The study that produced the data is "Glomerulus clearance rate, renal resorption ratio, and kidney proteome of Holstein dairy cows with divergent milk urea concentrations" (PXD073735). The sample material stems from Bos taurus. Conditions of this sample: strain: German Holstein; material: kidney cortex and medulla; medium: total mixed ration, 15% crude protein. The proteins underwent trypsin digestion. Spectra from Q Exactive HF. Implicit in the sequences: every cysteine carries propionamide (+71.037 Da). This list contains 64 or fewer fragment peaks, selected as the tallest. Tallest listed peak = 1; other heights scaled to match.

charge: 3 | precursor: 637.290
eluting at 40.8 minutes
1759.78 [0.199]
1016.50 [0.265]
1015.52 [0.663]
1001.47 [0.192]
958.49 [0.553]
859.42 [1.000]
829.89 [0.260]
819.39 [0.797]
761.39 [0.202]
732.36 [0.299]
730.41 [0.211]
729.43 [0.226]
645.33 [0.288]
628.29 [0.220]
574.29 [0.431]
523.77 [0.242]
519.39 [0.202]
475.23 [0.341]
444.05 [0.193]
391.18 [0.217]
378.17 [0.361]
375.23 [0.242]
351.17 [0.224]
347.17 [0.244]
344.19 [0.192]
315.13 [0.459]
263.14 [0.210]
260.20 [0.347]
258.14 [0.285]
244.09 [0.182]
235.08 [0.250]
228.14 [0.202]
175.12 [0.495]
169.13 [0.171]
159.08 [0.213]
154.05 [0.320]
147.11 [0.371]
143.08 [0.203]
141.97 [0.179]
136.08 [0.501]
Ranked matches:
* SM(ox)QM(ox)FHTPVSSAVQGDR (confidence 0.99)
Mods: oxidation on M2 and oxidation on M4
Formula: C78H124N24O28S2
Calculated mass: 1908.8458 Da
Matched intensity: 34%
Bond coverage: 9 of 16
Organism: Bos taurus
Measured neutral mass: 1908.848 Da
Order taken from the database: S1-M2, Q3-T7, P8-V9, G15-D16
Peak identities: y1 = 175.12 | y3 = 347.17 | y4 = 475.23 | y5 = 574.29 | y6 = 645.33 | y7 = 732.36 | y8 = 819.39 | y10 = 1015.52 | b2 = 235.08 | y15-NH3^2 = 829.89 | SAV internal = 258.14